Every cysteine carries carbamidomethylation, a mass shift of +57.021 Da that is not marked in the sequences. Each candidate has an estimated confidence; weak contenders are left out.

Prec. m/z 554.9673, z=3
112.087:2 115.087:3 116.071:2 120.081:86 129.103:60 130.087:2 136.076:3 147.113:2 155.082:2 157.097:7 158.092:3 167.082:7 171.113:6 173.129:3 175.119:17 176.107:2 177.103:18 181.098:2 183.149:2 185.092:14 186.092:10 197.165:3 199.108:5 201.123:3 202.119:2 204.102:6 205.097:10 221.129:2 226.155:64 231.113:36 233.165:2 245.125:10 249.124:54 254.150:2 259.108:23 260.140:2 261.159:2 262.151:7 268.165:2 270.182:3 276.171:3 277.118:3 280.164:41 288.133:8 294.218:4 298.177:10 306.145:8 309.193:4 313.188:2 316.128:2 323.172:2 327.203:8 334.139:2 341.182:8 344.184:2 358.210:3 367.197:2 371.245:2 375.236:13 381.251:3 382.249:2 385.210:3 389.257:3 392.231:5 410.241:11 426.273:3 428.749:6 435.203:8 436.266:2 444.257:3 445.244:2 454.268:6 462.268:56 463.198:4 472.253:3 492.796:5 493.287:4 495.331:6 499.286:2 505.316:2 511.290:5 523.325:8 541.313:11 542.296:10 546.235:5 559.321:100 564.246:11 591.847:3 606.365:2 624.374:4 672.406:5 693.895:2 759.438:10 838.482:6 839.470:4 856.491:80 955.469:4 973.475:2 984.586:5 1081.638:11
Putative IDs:
  EFGFTPKPSLPSISR: 99%
Formula: C77H119N19O22
Calculated monoisotopic mass: 1661.8777 Da
Error: +1.4 ppm
Bonds covered: 13 of 14
Observed mass: 1661.880 Da
Peaks accounted for: 112.09: R-NH3 immonium, 120.08: F immonium, 157.10: internal PS-CO, 158.09: y1-NH3, 167.08: internal PS-H2O, 171.11: internal TP-CO, 173.13: internal SL-CO, 175.12: y1, 177.10: internal FG-CO, 181.10: internal TP-H2O, 185.09: internal PS, 199.11: internal TP, 201.12: internal SL, 205.10: internal FG, 226.16: internal PK, 245.13: y2-NH3, 249.12: a2, 259.11: b2-H2O, 262.15: y2, 277.12: b2, 280.16: y5^2, 298.18: internal PSL, 306.15: a3, 309.19: internal TPK-H2O, 313.19: internal KPS, 316.13: b3-H2O, 327.20: internal TPK, 334.14: b3, 358.21: y3-NH3, 375.24: y3, 385.21: internal SLPS, 410.24: internal PKPS, 426.27: internal KPSL, 428.75: y8^2, 444.26: y4-H2O, 445.24: y4-NH3, 462.27: y4, 463.20: b4-H2O, 492.80: y9^2, 523.33: internal PKPSL, 542.30: y5-NH3, 559.32: y5, 564.25: b5-H2O, 591.85: y11^2, 672.41: y6, 693.90: y13^2, 759.44: y7, 838.48: y8-H2O, 839.47: y8-NH3, 856.49: y8, 973.48: b9-H2O, 984.59: y9, 1081.64: y10

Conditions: Sample details: run type: standard. The fragmentation method was HCD. The peptides are synthetic standards.